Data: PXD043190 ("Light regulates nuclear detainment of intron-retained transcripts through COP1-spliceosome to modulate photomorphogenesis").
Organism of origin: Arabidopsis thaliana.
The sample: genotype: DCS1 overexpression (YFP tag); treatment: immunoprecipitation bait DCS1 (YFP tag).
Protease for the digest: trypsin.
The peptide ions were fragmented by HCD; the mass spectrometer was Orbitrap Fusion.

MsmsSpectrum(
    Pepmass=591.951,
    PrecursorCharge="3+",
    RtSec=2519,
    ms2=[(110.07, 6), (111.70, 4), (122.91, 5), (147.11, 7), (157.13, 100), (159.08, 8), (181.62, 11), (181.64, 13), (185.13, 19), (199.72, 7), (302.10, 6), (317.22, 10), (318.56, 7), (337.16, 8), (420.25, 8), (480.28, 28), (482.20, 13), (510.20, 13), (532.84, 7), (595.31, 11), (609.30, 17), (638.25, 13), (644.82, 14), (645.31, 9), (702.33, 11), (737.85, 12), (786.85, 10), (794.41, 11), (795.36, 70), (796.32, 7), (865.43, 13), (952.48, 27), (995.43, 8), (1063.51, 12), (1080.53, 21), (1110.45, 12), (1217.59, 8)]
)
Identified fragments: 147.11 (y1 +K), 317.22 (y3 +GI), 480.28 (y4 +Y), 595.31 (y5 +D), 794.41 (y7 +AQ), 865.43 (y8 +A), 952.48 (y9 +S), 1080.53 (y10 +Q), 1217.59 (y11 +H), 609.30 (y11 2+), 644.82 (y12 2+ +A), 702.33 (y13 2+ +D), 737.85 (y14 2+ +A), 795.36 (y15 2+ +D), 185.13 (b2 +AI), 1063.51 (y10-NH3), 786.85 (y15-NH3 2+), 157.13 (a2), 159.08 (int SA), 302.10 (int DAD), 337.16 (int AHQ), 110.07 (imm. H)
Candidate: AIDADAHQSAAQDYGIK
Match probability: 0.99
Elemental formula: C75H116N22O28; Calculated monoisotopic mass: 1772.8329 Da; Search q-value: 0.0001; From protein: Protein disulfide-isomerase 2-3 (PDIL2-3, O48773); Location: 85-101; Specificity: one end was not made by the enzyme